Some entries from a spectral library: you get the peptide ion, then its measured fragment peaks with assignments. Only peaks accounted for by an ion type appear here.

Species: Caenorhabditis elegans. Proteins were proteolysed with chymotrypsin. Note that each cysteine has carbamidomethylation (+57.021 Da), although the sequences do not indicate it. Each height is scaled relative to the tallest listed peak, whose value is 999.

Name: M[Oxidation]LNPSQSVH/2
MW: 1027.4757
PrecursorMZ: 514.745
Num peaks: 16
110.071 249 immonium H
156.077 771 y1
197.129 447 b2-CH4SO
233.132 999 a2
255.146 183 y2
261.127 632 b2
311.172 319 b3-CH4SO
313.151 194 internal PSQ
342.178 255 y3
375.171 260 b3
400.184 213 internal PSQS
470.236 96 y4
499.252 116 internal PSQSV
557.269 157 y5
654.321 633 y6
768.364 178 y7
Estimated confidence: 0.99